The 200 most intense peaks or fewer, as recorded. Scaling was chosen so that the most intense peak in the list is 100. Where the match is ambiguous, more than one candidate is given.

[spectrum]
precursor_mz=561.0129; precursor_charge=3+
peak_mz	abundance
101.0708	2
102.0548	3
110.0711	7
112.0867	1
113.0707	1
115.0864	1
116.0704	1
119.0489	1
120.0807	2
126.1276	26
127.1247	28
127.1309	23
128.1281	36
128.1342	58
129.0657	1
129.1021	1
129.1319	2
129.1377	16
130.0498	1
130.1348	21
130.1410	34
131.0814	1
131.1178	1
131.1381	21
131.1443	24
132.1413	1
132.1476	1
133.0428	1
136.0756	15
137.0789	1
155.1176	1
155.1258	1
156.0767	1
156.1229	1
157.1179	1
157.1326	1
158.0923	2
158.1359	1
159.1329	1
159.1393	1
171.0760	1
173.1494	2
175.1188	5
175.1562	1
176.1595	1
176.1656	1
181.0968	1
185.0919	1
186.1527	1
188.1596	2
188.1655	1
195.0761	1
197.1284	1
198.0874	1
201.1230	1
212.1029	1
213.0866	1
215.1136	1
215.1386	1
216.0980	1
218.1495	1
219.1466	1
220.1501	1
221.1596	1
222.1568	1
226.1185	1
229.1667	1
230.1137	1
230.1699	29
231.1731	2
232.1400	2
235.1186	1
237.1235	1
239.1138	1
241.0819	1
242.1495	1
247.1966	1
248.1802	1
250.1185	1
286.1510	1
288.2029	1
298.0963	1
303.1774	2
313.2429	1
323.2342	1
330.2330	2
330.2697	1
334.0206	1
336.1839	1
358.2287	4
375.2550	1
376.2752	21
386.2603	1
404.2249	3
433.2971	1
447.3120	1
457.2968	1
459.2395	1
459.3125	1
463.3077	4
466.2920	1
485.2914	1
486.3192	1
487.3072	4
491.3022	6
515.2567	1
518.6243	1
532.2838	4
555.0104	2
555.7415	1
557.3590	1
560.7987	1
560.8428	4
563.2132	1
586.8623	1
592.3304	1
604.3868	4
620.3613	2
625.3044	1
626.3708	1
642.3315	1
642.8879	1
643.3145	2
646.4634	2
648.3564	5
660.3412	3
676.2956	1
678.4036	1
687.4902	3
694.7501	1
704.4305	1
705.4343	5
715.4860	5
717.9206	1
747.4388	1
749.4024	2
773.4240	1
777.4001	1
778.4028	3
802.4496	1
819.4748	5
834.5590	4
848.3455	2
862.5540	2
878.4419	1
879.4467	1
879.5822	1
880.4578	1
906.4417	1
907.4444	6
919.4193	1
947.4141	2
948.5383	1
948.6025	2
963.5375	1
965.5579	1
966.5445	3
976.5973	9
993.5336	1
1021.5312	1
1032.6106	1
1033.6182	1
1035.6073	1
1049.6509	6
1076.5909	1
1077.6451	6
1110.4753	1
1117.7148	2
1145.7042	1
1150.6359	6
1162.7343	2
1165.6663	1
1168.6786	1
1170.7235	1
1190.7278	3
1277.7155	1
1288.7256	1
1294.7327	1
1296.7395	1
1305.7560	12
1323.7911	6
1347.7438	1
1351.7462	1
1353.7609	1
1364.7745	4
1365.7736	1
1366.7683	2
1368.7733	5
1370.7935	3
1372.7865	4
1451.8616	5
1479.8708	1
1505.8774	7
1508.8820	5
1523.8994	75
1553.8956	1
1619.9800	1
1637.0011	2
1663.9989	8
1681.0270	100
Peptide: [TMT6plex]-QK[TMT6plex]FNTLDK[TMT6plex]
Probability: 99%
Alternative assignments: none
Modified residues: a TMT 6/10/11-plex tag on the N-terminus, a TMT 6/10/11-plex tag on K2 and a TMT 6/10/11-plex tag on K8; Share of listed intensity explained: 64%; Bond coverage: 7 of 7; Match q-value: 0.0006; Protein match: Intersectin-2 (ITSN2, Q9NZM3); Residues: 250-257; Organism: Homo sapiens; Neutral mass: 1680.017 Da; Residues the ladder does not order: none
Explained peaks: 101.07 = immonium Q | 120.08 = immonium F | 126.13 = reporter ion | 127.12 = reporter ion | 127.13 = reporter ion | 128.13 = reporter ion | 128.13 = reporter ion | 129.13 = reporter ion | 129.14 = reporter ion | 130.13 = reporter ion | 130.14 = reporter ion | 131.14 = reporter ion | 131.14 = reporter ion | 132.14 = reporter ion isotope | 132.15 = reporter ion isotope | 230.17 = whole tag | 231.17 = whole tag isotope | 330.23 = a1+ | 358.23 = b1+ | 376.28 = y1+ | 491.30 = y2+ | 555.01 = precursor-H2O+++ | 586.86 = b6-H2O++ | 604.39 = y3+ | 687.49 = a2+ | 705.43 = y4+ | 715.49 = b2+ | 802.45 = y5-NH3+ | 819.47 = y5+ | 834.56 = a3+ | 862.55 = b3+ | 948.54 = y6-H2O+ | 948.60 = a4+ | 966.54 = y6+ | 976.60 = b4+ | 1049.65 = a5+ | 1077.65 = b5+ | 1162.73 = a6+ | 1190.73 = b6+ | 1288.73 = b7-NH3+ | 1305.76 = b7+ | 1323.79 = y7+ | 1681.03 = precursor+

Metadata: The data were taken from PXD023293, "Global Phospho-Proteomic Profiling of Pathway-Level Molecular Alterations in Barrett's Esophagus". In terms of species, the sample is from Homo sapiens. The sample: material: esophageal biopsy; multiplexed: Barrett's esophagus, paired adjacent normal and non-Barrett's control biopsies. The proteins underwent trypsin digestion. The spectra were recorded on Q Exactive HF-X. The peak lists were processed by MaxQuant, which moves fragments of known charge to their 1+ m/z.